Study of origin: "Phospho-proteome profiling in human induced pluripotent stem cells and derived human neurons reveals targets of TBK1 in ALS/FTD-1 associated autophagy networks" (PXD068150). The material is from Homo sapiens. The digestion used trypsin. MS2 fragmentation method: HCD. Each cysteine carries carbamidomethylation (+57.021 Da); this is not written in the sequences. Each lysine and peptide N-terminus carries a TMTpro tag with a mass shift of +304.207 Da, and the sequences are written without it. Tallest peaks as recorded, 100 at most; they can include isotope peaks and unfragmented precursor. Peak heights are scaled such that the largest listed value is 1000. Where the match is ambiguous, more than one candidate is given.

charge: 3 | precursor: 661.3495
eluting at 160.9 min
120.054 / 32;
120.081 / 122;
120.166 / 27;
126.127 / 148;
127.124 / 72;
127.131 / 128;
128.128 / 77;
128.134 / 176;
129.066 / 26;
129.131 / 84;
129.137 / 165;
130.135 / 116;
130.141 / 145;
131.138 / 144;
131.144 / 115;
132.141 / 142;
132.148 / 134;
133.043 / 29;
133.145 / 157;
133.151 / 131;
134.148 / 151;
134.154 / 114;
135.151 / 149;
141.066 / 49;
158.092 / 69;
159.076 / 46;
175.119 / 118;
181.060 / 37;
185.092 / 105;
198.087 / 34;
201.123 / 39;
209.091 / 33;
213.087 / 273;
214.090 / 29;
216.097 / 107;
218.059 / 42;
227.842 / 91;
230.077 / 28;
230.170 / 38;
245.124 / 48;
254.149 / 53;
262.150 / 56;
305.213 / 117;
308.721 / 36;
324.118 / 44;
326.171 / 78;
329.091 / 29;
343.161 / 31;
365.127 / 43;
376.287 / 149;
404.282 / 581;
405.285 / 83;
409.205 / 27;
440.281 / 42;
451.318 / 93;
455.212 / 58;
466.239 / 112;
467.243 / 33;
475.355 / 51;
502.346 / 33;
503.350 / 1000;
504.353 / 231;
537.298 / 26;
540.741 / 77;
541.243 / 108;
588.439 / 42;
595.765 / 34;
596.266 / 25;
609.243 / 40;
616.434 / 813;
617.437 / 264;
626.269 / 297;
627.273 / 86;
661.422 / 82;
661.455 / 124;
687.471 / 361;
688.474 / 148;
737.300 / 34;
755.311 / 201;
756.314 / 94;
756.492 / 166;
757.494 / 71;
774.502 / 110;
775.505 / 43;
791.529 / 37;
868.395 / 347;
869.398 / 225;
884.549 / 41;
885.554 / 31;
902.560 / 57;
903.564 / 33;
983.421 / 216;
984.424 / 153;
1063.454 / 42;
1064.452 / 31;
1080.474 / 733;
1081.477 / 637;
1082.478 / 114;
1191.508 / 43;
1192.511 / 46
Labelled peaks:
  175.12 y1 +R
  262.15 y2 +S
  466.24 y4 +GF
  626.27 y5 +C
  755.31 y6 +E
  868.40 y7 +L
  983.42 y8 +D
  1080.47 y9 +P
  540.74 y9^2
  404.28 b1 +V
  503.35 b2 +V
  616.43 b3 +L
  687.47 b4 +A
  774.50 b5 +S
  902.56 b6 +Q
  158.09 y1-17
  245.12 y2-17
  609.24 y5-17
  737.30 y6-18
  1063.45 y9-17
  1191.51 y10-17
  595.77 y10-18^2
  756.49 b5-18
  884.55 b6-18
  376.29 a1
  475.36 a2
  588.44 a3
  141.07 internal AS-18
  159.08 internal AS
  185.09 internal PD-28
  198.09 internal SQ-18
  213.09 internal PD
  216.10 internal SQ
  218.06 internal CG
  326.17 internal PDL
  365.13 internal CGF
  455.21 internal PDLE
  120.08 imm. F
  133.04 imm. C(cam)
  305.21 tag ion
  126.13 reporter
  127.12 reporter
  127.13 reporter
  128.13 reporter
  128.13 reporter
  129.13 reporter
  129.14 reporter
  130.14 reporter
  130.14 reporter
  131.14 reporter
  131.14 reporter
  132.14 reporter
  132.15 reporter
  133.15 reporter
  133.15 reporter
  134.15 reporter
  134.15 reporter
  135.15 reporter
  214.09 internal PD isotope
  405.29 b1 isotope
  467.24 y4 isotope
  504.35 b2 isotope
  596.27 y10-18^2 isotope
  617.44 b3 isotope
  627.27 y5 isotope
  688.47 b4 isotope
  756.31 y6 isotope
  757.49 b5-18 isotope
  775.51 b5 isotope
  869.40 y7 isotope
  885.55 b6-18 isotope
  903.56 b6 isotope
  984.42 y8 isotope
  1064.45 y9-17 isotope
  1081.48 y9 isotope
  1082.48 y9 2nd isotope
  1192.51 y10-17 isotope
Potential peptides:
1) VVLASQPDLECGFSR [confident, 99%]
Mods: only the fixed ones; Elemental formula: C80[13C]7H141N21[15N]2O27S; Calculated mass: 1981.0264 Da; Bond coverage: 13 of 14; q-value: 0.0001; Protein: Cleavage and polyadenylation specificity factor subunit 2 (CPSF2, Q9P2I0); Location: 325-339; Protein's organism: Homo sapiens; Precursor neutral mass: 1981.027 Da